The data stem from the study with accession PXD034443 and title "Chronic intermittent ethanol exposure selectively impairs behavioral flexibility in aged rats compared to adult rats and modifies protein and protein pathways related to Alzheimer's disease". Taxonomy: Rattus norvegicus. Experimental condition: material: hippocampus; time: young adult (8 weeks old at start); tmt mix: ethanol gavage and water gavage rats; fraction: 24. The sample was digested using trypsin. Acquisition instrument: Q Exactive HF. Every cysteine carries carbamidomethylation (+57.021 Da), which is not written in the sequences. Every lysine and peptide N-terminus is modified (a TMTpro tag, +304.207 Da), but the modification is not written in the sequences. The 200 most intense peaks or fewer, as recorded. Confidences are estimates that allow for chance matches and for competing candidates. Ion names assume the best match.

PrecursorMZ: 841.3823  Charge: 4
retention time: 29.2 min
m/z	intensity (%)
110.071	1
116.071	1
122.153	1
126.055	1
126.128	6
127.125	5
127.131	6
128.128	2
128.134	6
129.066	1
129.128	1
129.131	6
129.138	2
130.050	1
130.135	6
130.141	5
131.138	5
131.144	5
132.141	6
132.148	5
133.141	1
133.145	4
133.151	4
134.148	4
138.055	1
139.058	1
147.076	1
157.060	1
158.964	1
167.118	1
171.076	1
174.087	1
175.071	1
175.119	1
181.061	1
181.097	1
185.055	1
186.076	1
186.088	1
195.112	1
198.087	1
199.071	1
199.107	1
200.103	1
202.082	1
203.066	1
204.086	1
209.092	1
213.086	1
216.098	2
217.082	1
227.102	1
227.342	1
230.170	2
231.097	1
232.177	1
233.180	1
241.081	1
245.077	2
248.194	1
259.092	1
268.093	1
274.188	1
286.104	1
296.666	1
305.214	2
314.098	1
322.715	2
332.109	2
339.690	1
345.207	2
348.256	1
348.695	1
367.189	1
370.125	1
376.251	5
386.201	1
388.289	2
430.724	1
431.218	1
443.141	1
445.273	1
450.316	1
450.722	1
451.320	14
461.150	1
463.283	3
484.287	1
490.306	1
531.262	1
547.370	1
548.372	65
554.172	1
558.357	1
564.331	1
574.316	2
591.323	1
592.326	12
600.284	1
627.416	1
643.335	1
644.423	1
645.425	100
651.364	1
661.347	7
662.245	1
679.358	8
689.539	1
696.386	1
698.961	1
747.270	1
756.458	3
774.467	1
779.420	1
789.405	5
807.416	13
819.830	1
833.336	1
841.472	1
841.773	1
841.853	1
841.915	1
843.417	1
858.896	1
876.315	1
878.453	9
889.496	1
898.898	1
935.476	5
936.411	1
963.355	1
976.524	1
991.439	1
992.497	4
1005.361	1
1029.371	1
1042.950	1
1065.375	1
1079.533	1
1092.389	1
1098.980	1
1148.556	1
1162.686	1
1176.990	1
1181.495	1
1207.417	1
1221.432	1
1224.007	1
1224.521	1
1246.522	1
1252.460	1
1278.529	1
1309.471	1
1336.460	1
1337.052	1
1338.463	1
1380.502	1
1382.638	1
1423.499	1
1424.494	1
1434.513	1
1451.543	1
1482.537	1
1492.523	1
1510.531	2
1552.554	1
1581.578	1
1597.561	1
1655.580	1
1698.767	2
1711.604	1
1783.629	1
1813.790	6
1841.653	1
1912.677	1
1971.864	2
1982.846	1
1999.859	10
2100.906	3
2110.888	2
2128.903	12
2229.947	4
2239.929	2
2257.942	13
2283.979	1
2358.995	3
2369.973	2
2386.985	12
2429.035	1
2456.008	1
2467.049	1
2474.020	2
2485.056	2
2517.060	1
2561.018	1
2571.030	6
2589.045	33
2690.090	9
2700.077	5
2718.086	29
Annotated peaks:
ion	m/z
y1	451.320
y2	548.372
y3	645.425
y4	774.467
y5	889.496
y6	976.524
y16^2	1098.980
y17	2283.979
y20	2485.056
b1	376.251
b2	463.283
b3	592.326
b4	679.358
b5	807.416
b6	878.453
b7	935.476
b8	992.497
b9	1079.533
b12	1382.638
b14	1698.767
b15	1813.790
b17	1999.859
b18	2128.903
b19	2257.942
b20	2386.985
b21	2474.020
b22	2589.045
b23	2718.086
y3-18	627.416
y4-18	756.458
y20-18	2467.049
b2-18	445.273
b3-18	574.316
b4-18	661.347
b5-18	789.405
b10-18	1148.556
b17-17	1982.846
b18-18	2110.888
b19-18	2239.929
b20-17	2369.973
b21-18	2456.008
b22-18	2571.030
b23-18	2700.077
a1	348.256
a3	564.331
a4	651.364
a5	779.420
a17	1971.864
a18	2100.906
a19	2229.947
a20	2358.995
a23	2690.090
internal-AG	129.066
internal-SS-28	147.076
internal-SS-18	157.060
internal-PP-28	167.118
internal-SS	175.071
internal-SD-18	185.055
internal-AGG	186.088
internal-PP	195.112
internal-SQ-18	198.087
internal-SE-18	199.071
internal-EP-28	199.107
internal-QA	200.103
internal-GGS	202.082
internal-SD	203.066
internal-EP-18	209.092
internal-SQ	216.098
internal-SE	217.082
internal-EP	227.102
internal-EE-28	231.097
internal-EE-18	241.081
internal-DE	245.077
internal-EE	259.092
internal-ESD-18	314.098
internal-ESD	332.109
internal-EESD	461.150
whole tag	305.214
tag reporter	126.128
tag reporter	127.125
tag reporter	127.131
tag reporter	128.128
tag reporter	128.134
tag reporter	129.128
tag reporter	129.131
tag reporter	129.138
tag reporter	130.135
tag reporter	130.141
tag reporter	131.138
tag reporter	131.144
tag reporter	132.141
tag reporter	132.148
tag reporter	133.141
tag reporter	133.145
tag reporter	133.151
tag reporter	134.148
Rank 1: ASESQAGGSSSECRDGEEEESDEPPK (0.99)
PTMs: only the fixed ones
Calculated monoisotopic mass: 3361.4985 Da
Bond coverage: 22 of 25
Source protein: Nuclear pore complex protein Nup50 (Nup50, O08587)